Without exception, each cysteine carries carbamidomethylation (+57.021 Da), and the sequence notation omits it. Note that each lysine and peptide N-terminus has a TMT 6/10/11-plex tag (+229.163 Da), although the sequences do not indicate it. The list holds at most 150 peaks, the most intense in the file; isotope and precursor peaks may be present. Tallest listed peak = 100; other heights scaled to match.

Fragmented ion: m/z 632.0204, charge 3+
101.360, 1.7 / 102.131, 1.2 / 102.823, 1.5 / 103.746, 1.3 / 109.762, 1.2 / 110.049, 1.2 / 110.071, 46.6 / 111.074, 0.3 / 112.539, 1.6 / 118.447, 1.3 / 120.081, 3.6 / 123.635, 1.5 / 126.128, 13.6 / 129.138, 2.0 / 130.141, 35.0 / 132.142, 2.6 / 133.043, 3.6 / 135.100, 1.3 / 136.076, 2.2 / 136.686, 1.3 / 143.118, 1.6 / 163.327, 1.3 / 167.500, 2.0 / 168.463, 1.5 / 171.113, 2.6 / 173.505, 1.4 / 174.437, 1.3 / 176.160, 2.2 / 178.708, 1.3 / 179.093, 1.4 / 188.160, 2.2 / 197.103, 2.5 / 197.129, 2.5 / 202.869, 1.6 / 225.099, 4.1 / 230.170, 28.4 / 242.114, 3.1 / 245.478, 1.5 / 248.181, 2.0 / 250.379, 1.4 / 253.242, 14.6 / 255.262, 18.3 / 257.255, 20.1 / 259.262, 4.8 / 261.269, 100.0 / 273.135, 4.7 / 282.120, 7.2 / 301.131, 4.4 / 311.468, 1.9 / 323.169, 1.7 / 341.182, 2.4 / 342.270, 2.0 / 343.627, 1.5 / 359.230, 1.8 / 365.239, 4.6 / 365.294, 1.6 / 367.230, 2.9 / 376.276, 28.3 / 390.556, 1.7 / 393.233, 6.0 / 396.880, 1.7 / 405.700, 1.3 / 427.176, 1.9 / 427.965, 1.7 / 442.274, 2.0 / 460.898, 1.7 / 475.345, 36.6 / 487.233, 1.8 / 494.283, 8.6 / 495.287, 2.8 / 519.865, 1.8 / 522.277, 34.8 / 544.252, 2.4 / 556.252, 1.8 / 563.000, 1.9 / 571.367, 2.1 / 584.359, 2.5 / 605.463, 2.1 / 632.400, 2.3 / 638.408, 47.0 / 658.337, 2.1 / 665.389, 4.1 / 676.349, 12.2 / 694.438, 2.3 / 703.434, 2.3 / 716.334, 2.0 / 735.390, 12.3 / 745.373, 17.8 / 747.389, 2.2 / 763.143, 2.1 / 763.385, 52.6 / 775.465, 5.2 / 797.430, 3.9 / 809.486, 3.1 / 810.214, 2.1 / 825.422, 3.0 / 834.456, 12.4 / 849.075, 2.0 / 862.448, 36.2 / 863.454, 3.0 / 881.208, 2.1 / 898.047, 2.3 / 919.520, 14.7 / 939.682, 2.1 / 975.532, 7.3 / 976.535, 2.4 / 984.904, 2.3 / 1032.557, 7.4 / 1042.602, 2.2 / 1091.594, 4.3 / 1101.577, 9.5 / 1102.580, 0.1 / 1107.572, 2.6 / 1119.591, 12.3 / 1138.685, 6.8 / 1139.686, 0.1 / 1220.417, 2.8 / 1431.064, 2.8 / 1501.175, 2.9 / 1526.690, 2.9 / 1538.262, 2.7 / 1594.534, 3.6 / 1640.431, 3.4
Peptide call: YEPGSVIGSHYVK
Match confidence: 99%
Modified residues: only the fixed ones
Formula: C82[13C]8H138N18[15N]2O24
Cleavages seen: 11 of 12
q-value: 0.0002
What each peak is: imm(H) (110.071) | imm(H) iso1 (111.074) | reporter (126.128) | reporter (129.138) | reporter (130.141) | imm(Y) (136.076) | IG-28 internal (143.118) | IG internal (171.113) | SH-28 internal (197.103) | SH internal (225.099) | cleaved tag (230.170) | PGS internal (242.114) | HY-28 internal (273.135) | GSH internal (282.120) | HY internal (301.131) | PGSV internal (341.182) | a1 (365.239) | y1 (376.276) | b1 (393.233) | y2 (475.345) | SHYV internal (487.233) | a2 (494.283) | a2 iso1 (495.287) | b2 (522.277) | y3 (638.408) | b4-18 (658.337) | b4 (676.349) | a5 (735.390) | b5-18 (745.373) | b5 (763.385) | y4 (775.465) | a6 (834.456) | b6 (862.448) | b6 iso1 (863.454) | y6 (919.520) | b7 (975.532) | b7 iso1 (976.535) | b8 (1032.557) | a9 (1091.594) | b9-18 (1101.577) | b9-18 iso1 (1102.580) | b9 (1119.591)

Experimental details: Organism: Mytilus galloprovincialis. The sample: run type: fraction series; material: gills; mixed conditions: control, solvent control (acetone) and TDCPP 10 µg/L at 7 and 28 days; extract: high pH reversed-phase peptide fraction; fraction: fraction 7. The peptides come from proteins digested with trypsin. Which instrument? LTQ Orbitrap Elite.